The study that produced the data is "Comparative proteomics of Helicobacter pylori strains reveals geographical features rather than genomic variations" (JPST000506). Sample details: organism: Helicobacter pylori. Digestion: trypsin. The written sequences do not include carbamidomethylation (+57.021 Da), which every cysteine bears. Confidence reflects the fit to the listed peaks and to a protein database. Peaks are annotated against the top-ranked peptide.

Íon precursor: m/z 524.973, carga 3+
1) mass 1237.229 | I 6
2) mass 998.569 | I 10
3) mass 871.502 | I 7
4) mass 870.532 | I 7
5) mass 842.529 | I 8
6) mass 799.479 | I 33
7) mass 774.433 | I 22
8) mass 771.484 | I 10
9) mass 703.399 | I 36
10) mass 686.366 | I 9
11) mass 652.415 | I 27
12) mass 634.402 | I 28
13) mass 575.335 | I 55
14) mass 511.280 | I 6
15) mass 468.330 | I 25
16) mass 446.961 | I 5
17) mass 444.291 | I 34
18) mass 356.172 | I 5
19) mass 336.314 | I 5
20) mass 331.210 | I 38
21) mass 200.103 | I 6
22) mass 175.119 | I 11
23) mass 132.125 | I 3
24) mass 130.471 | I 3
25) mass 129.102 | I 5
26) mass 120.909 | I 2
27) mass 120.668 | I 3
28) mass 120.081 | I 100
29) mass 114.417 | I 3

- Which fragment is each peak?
  175.119 y1 +R; 331.210 y3 +GV; 444.291 y4 +L; 575.335 y5 +M; 703.399 y6 +Q; 774.433 y7 +A; 468.330 b4; 652.415 b6 +PS; 799.479 b7 +F; 870.532 b8 +A; 998.569 b9 +Q; 686.366 y6-NH3; 120.081 b2-NH3++; 634.402 b6-H2O; 771.484 a7; 842.529 a8; 200.103 internal AQ

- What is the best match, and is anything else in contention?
  VRVIPSFAQMLGVR 99%

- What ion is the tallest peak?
  It is b2-NH3++ at m/z 120.081: the first 2 residues (VR), charge 2+ after loss of ammonia.

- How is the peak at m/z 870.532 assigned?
  The ion b8 accounts for m/z 870.532: the first 8 residues (VRVIPSFA), charge 1+.

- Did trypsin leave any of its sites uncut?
  missed=1; after R2.